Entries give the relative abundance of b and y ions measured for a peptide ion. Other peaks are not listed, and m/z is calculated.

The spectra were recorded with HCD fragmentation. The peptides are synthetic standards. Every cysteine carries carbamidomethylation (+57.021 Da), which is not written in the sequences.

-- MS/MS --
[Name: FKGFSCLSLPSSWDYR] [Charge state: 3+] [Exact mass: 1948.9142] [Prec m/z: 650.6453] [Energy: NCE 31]
#MZ  INTENSITY %  Ion
175.119  5  y(1)
276.171  4  b(2)
338.182  47  y(2)
364.165  2  b(6)^2
453.209  4  y(3)
455.706  38  y(7)^2
464.223  4  b(8)^2
480.261  1  b(4)
512.248  2  y(8)^2
567.293  2  b(5)
639.289  7  y(4)
726.321  19  y(5)
727.323  14  b(6)
813.353  29  y(6)
840.407  5  b(7)
910.405  100  y(7)
927.439  13  b(8)
1023.489  6  y(8)
1040.523  9  b(9)
1110.521  5  y(9)

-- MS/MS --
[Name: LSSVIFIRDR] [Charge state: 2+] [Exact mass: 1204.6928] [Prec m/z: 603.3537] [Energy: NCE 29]
#MZ  INTENSITY %  Ion
175.119  100  y(1)
201.123  27  b(2)
288.155  4  b(3)
290.146  9  y(2)
387.224  12  b(4)
410.245  10  y(6)^2
459.780  4  y(7)^2
500.308  4  b(5)
503.296  30  y(8)^2
546.812  27  y(9)^2
559.331  4  y(4)
706.399  20  y(5)
819.484  15  y(6)
916.561  4  b(8)
1005.584  5  y(8)
1031.588  81  b(9)

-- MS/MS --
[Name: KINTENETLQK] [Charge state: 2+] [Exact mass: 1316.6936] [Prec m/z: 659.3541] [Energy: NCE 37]
#MZ  INTENSITY %  Ion
147.113  100  y(1)
242.186  47  b(2)
275.171  87  y(2)
356.229  27  b(3)
388.255  67  y(3)
415.206  7  b(7)^2
457.277  7  b(4)
465.730  7  b(8)^2
489.303  80  y(4)
586.320  27  b(5)
618.346  27  y(5)
700.362  27  b(6)
732.389  47  y(6)
829.405  40  b(7)
861.431  27  y(7)
930.453  47  b(8)
962.479  40  y(8)
1043.537  27  b(9)
1076.522  100  y(9)
1171.595  7  b(10)
1189.606  33  y(10)

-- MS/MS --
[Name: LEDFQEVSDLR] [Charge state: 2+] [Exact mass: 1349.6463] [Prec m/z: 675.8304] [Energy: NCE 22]
#MZ  INTENSITY %  Ion
175.119  9  y(1)
243.134  67  b(2)
288.203  40  y(2)
358.161  43  b(3)
403.230  12  y(3)
423.719  4  y(7)^2
490.262  57  y(4)
497.254  5  y(8)^2
505.229  15  b(4)
554.767  7  y(9)^2
589.330  44  y(5)
619.288  13  y(10)^2
633.288  21  b(5)
718.373  67  y(6)
762.330  17  b(6)
846.432  58  y(7)
861.399  18  b(7)
948.431  3  b(8)
993.500  30  y(8)
1063.458  9  b(9)
1108.527  100  y(9)
1176.542  2  b(10)
1237.570  10  y(10)

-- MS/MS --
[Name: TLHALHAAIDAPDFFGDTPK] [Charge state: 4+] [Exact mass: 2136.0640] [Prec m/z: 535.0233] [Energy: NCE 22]
#MZ  INTENSITY %  Ion
244.166  4  y(2)
332.669  25  y(6)^2
345.213  4  y(3)
406.203  13  y(7)^2
408.230  3  b(8)^2
442.898  3  b(13)^3
460.240  3  y(4)
464.772  3  b(9)^2
512.243  14  y(9)^2
517.262  75  y(5)
522.285  29  b(10)^2
557.804  71  b(11)^2
606.330  3  b(12)^2
663.844  100  b(13)^2
664.330  91  y(6)
737.378  32  b(14)^2
811.398  11  y(7)
815.452  4  b(8)
926.425  7  y(8)
928.536  4  b(9)
1023.478  1  y(9)
1043.563  3  b(10)
1114.600  8  b(11)
1326.680  1  b(13)

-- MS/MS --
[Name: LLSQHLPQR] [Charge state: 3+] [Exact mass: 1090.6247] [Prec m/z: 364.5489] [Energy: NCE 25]
#MZ  INTENSITY %  Ion
175.119  10  y(1)
200.619  3  y(3)^2
227.175  11  b(2)
290.166  2  b(5)^2
303.178  3  y(2)
325.690  46  y(5)^2
389.720  6  y(6)^2
400.230  100  y(3)
433.236  93  y(7)^2
489.778  61  y(8)^2
513.314  37  y(4)
579.325  13  b(5)
650.373  42  y(5)
778.432  3  y(6)
865.464  1  y(7)

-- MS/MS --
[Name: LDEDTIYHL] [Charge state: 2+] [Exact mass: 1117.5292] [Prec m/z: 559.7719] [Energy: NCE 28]
#MZ  INTENSITY %  Ion
132.102  1  y(1)
229.118  100  b(2)
269.161  74  y(2)
323.682  2  y(5)^2
358.161  11  b(3)
432.224  64  y(3)
473.188  7  b(4)
494.225  5  b(8)^2
503.230  1  y(8)^2
545.308  20  y(4)
574.235  7  b(5)
646.356  32  y(5)
687.320  1  b(6)
761.383  39  y(6)
890.425  72  y(7)
987.442  12  b(8)
1005.452  80  y(8)

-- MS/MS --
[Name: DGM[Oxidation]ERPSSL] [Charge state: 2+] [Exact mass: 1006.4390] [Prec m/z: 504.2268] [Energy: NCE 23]
#MZ  INTENSITY %  Ion
132.102  40  y(1)
173.056  9  b(2)
219.134  48  y(2)
303.121  1  b(5)^2
306.166  3  y(3)
320.091  34  b(3)
351.647  3  b(6)^2
395.163  5  b(7)^2
403.219  87  y(4)
418.203  52  y(7)^2
438.679  50  b(8)^2
446.713  26  y(8)^2
449.134  12  b(4)
559.320  47  y(5)
605.235  94  b(5)
688.362  100  y(6)
702.288  4  b(6)
789.320  46  b(7)
835.398  13  y(7)
876.352  57  b(8)
892.419  1  y(8)

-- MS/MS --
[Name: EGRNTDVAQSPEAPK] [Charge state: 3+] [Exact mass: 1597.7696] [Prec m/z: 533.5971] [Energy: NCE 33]
#MZ  INTENSITY %  Ion
147.113  4  y(1)
244.166  35  y(2)
271.153  14  y(5)^2
314.669  3  y(6)^2
315.203  16  y(3)
337.149  11  b(6)^2
343.172  2  b(3)
386.683  7  b(7)^2
422.201  3  b(8)^2
444.245  5  y(4)
457.215  1  b(4)
486.231  1  b(9)^2
529.747  1  b(10)^2
541.298  42  y(5)
558.263  2  b(5)
628.330  47  y(6)
673.290  100  b(6)
756.389  27  y(7)
772.358  41  b(7)
827.426  22  y(8)
843.396  26  b(8)
926.494  2  y(9)
971.454  5  b(9)
1058.486  2  b(10)

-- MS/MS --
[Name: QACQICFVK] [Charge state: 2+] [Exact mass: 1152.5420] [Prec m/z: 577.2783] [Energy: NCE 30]
#MZ  INTENSITY %  Ion
147.113  58  y(1)
200.103  22  b(2)
246.181  31  y(2)
360.134  29  b(3)
393.250  34  y(3)
477.730  20  y(7)^2
553.280  100  y(4)
601.276  4  b(5)
666.364  66  y(5)
794.423  45  y(6)
954.454  68  y(7)
1025.491  16  y(8)

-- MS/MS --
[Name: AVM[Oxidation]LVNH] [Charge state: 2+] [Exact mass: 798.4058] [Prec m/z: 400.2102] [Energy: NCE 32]
#MZ  INTENSITY %  Ion
156.077  100  y(1)
171.113  22  b(2)
270.120  42  y(2)
318.148  8  b(3)
369.188  16  y(3)
482.272  14  y(4)
629.308  16  y(5)

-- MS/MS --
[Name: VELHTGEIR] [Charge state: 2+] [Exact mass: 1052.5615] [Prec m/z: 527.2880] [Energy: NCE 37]
#MZ  INTENSITY %  Ion
175.119  20  y(1)
229.118  51  b(2)
288.203  56  y(2)
342.202  1  b(3)
356.690  51  y(6)^2
413.233  10  y(7)^2
417.246  2  y(3)
474.267  35  y(4)
477.754  5  y(8)^2
479.261  4  b(4)
575.315  100  y(5)
580.309  2  b(5)
712.374  51  y(6)
766.373  3  b(7)
825.458  26  y(7)
954.500  6  y(8)